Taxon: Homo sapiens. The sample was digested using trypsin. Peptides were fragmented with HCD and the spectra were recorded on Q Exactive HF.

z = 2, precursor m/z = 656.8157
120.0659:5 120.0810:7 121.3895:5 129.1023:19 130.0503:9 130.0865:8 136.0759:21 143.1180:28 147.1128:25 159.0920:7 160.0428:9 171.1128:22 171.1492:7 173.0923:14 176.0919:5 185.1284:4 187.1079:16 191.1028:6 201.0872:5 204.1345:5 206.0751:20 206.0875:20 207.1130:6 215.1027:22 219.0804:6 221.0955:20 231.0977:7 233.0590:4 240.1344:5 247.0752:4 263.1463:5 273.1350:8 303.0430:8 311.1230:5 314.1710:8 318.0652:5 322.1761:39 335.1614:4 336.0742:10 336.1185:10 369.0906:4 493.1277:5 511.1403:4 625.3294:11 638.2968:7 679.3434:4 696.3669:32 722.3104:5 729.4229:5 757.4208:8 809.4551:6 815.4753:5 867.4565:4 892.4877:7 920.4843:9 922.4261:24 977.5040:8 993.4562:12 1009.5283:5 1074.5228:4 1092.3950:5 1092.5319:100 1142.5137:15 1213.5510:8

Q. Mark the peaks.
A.
- 221.0955: y2
- 336.1185: y3
- 1142.5137: y10
- 1213.5510: y11
- 171.1128: b2
- 757.4208: b7
- 920.4843: b8
- 977.5040: b9
- 1092.5319: b10
- 240.1344: b3-H2O
- 1074.5228: b10-H2O
- 143.1180: a2
- 729.4229: a7
- 892.4877: a8
- 136.0759: imm. Y

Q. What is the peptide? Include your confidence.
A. VASLRETYGDMA (firm, 99%)

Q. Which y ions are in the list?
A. y2, y3, y10 and y11.

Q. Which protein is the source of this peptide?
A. Albumin (ALB, P02769, Bos taurus), residues 101 to 112.

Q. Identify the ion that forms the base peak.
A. What appears at m/z 1092.5319 is b10, namely the first 10 residues (VASLRETYGD), charge 1+.